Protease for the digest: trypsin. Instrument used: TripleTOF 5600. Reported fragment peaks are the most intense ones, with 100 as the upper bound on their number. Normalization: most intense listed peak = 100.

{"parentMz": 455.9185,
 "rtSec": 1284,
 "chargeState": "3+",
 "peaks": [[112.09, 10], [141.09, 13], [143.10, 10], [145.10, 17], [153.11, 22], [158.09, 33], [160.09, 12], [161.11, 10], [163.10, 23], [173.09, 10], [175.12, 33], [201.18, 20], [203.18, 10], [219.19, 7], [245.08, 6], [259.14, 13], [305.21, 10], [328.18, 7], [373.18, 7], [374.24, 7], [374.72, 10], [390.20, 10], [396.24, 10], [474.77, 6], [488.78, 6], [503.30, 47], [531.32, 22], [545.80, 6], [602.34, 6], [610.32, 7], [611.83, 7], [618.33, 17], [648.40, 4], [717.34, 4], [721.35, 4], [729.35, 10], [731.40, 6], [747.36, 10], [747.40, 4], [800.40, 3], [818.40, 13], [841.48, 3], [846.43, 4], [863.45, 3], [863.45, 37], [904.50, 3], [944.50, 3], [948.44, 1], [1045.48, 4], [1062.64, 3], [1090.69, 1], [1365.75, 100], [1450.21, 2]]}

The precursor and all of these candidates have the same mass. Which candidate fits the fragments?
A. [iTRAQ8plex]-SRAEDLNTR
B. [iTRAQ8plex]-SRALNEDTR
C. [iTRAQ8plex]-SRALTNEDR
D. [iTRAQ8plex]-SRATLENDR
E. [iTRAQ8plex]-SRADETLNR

The answer is A.

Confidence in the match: 99%
Fragment assignments:
- 175.12: y1
- 390.20: y3
- 503.30: y4
- 618.33: y5
- 747.36: y6
- 818.40: y7
- 374.72: b4++
- 863.45: b5
- 545.80: b7++
- 158.09: y1-NH3
- 259.14: y2-NH3
- 373.18: y3-NH3
- 729.35: y6-H2O
- 800.40: y7-H2O
- 531.32: b2-NH3
- 731.40: b4-NH3
- 846.43: b5-NH3
- 1365.75: prec
- 245.08: internal ED
- 112.09: Imm-R-NH3